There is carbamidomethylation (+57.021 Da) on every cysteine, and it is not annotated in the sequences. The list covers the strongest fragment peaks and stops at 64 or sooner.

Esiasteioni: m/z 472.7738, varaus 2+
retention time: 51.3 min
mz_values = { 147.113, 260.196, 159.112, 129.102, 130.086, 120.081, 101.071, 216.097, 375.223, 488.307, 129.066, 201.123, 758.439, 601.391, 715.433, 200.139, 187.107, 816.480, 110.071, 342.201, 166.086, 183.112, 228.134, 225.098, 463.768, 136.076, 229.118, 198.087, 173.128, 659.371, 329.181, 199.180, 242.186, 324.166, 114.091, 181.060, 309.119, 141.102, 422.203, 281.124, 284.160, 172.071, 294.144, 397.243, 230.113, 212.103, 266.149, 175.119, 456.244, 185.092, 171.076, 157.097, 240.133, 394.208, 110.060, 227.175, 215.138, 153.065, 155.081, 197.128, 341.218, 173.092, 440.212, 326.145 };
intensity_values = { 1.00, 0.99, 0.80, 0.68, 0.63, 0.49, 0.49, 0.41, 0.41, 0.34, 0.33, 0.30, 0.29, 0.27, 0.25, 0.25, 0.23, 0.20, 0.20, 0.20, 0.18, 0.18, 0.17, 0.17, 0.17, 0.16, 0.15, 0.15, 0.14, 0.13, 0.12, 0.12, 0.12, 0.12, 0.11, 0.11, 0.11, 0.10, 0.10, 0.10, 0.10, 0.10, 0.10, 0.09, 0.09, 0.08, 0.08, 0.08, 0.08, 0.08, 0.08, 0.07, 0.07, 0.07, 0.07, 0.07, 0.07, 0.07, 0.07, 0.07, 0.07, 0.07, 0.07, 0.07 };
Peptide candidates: {"TQNILLDK": "65%", "QTNILLDK": "30%"}
Two adjacent residues could be the other way round.
Assignments (first sequence): 101.071: Q immonium, 129.102: y1-H2O, 130.086: y1-NH3, 147.113: y1, 212.103: b2-H2O, 230.113: b2, 326.145: b3-H2O, 341.218: NIL internal, 342.201: LLD internal, 375.223: y3, 440.212: b4-NH3, 463.768: p-H2O^2, 488.307: y4, 601.391: y5, 715.433: y6

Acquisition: Digestion of the proteins employed trypsin. MS/MS on Q Exactive, fragmentation by HCD.